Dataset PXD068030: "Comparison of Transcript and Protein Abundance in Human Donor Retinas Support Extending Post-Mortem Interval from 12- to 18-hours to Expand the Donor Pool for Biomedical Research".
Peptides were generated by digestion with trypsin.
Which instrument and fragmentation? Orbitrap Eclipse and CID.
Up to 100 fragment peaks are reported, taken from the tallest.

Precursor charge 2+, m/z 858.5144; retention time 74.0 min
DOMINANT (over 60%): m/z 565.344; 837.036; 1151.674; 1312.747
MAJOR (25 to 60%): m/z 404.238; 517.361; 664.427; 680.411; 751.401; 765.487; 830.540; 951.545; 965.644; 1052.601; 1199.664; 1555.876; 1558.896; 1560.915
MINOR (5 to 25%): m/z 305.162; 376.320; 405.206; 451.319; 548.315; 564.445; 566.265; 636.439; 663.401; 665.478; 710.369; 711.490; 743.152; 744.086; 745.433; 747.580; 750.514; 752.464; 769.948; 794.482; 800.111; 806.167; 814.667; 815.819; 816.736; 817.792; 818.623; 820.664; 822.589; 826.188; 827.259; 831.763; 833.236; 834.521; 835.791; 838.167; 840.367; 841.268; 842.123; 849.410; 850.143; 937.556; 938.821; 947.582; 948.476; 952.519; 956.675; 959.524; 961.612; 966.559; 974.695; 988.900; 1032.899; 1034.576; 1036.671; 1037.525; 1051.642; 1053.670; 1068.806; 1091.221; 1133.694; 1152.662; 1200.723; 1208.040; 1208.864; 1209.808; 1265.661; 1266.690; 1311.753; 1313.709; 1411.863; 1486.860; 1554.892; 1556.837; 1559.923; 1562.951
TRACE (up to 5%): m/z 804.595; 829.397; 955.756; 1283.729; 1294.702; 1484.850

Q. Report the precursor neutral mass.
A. 1715.014 Da = 2 × (m/z − 1.00728).

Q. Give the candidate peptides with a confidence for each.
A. [TMTpro]-VLFTSLADNK[TMTpro] (99%)

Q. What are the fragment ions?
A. 451.319 y1; 517.361 b2; 548.315 y2-NH3; 565.344 y2; 636.439 a3; 664.427 b3; 680.411 y3; 751.401 y4; 765.487 b4; 834.521 b5-H2O; 947.582 b6-H2O; 951.545 y6; 1034.576 y7-H2O; 1036.671 b7; 1052.601 y7; 1133.694 b8-H2O; 1151.674 b8; 1152.662 b8+i; 1199.664 y8; 1265.661 b9; 1294.702 y9-H2O; 1312.747 y9

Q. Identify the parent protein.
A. Nesprin-1 (SYNE1, Q8NF91), residues 6495 to 6504.